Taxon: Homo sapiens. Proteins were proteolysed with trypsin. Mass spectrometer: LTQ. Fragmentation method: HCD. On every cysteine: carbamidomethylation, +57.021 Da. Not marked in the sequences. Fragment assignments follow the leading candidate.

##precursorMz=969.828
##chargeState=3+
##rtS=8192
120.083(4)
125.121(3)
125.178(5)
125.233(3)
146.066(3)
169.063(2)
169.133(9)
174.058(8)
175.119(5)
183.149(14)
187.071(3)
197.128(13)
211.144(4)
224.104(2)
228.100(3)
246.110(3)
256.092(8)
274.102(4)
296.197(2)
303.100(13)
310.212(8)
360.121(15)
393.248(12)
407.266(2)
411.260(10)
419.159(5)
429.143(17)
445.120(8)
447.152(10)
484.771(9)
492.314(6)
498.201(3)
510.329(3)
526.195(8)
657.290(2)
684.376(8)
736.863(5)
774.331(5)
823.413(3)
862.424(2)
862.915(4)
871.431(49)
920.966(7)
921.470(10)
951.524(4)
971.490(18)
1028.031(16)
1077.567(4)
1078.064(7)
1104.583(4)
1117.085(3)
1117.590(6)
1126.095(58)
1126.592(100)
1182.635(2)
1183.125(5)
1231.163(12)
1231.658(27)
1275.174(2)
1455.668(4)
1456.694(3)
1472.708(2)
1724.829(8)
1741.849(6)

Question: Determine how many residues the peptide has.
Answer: Residue count: 28.

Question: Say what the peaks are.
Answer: 175.119 is y1, 684.376 is y8, 484.771 is y10^2, 1472.708 is y14, 736.863 is y14^2, 1741.849 is y17, 871.431 is y17^2, 920.966 is y18^2, 971.490 is y19^2, 1028.031 is y20^2, 1077.567 is y21^2, 1126.095 is y22^2, 1182.635 is y23^2, 1231.163 is y24^2, 174.058 is b1, 303.100 is b2, 360.121 is b3, 447.152 is b4, 657.290 is b6, 1724.829 is y17-NH3, 862.424 is y17-H2O^2, 862.915 is y17-NH3^2, 1117.085 is y22-H2O^2, 429.143 is b4-H2O, 526.195 is b5-H2O, 419.159 is a4, 169.133 is internal PV-CO, 183.149 is internal PI-CO, 187.071 is internal EG, 197.128 is internal PV, 211.144 is internal PI, 256.092 is internal EGS-H2O, 274.102 is internal EGS, 310.212 is internal IPV, 407.266 is internal PIPV, 411.260 is internal PVLT, 510.329 is internal PVLTV, 921.470 is y18^2+i, 1078.064 is y21^2+i, 1117.590 is y22-H2O^2+i, 1126.592 is y22^2+i, 1231.658 is y24^2+i

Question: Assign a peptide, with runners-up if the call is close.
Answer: [Acetyl]-MEGSPIPVLTVPTAPYEDQRPAGGGGLR
Probability correct: 0.99
Close rivals: nothing close

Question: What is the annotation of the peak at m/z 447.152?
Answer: m/z 447.152, ion b4, the first 4 residues (MEGS), charge 1+.